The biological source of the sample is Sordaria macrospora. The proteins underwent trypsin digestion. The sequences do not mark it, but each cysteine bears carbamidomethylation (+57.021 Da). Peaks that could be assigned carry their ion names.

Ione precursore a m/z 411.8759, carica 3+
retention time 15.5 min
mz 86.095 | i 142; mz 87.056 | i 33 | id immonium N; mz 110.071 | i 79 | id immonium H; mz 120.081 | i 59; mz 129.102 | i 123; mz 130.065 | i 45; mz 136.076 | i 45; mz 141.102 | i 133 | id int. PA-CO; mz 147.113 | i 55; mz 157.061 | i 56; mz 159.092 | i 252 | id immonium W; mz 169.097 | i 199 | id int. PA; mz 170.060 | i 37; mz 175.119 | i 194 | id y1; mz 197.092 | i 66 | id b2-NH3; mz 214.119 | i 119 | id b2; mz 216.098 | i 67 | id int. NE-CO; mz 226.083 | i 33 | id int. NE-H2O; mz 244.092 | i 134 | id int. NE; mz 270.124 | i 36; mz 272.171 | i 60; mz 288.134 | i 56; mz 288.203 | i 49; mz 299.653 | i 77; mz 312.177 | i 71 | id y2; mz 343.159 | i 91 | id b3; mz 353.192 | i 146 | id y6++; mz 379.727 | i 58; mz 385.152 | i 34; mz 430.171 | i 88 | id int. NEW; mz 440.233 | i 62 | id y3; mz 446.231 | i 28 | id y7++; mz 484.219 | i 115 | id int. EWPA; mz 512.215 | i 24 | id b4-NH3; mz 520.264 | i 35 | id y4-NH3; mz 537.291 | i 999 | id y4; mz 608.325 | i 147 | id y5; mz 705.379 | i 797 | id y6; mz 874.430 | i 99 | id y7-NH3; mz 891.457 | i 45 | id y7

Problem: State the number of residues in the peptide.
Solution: Residue count: 10.

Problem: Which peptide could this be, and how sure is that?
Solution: VNEWPAPQHR
Match confidence: firm, 99%

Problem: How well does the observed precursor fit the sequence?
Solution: Theoretical m/z 411.8756; mass error +0.7 ppm.

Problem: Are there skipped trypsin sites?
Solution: None were missed.